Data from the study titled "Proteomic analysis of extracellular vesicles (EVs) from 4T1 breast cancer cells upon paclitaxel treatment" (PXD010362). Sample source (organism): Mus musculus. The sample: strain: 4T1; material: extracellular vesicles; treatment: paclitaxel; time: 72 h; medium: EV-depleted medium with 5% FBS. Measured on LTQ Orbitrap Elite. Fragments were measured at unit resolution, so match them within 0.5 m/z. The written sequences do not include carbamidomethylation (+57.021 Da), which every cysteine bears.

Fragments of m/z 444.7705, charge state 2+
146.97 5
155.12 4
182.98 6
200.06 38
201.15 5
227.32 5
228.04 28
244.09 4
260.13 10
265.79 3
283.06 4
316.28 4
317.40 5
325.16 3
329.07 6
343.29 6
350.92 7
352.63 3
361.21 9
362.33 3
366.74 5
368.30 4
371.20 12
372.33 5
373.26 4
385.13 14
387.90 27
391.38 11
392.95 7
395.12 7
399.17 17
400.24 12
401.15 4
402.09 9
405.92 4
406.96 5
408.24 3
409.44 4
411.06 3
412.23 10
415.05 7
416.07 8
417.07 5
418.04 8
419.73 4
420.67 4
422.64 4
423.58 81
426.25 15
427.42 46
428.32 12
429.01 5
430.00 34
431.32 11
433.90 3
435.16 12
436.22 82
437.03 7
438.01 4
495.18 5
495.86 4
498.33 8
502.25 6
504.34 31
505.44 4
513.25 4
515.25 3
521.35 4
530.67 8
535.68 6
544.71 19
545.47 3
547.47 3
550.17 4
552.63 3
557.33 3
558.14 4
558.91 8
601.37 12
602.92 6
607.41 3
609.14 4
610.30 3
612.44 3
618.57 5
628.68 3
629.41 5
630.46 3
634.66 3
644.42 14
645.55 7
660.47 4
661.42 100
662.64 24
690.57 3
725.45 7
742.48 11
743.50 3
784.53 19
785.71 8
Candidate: not identified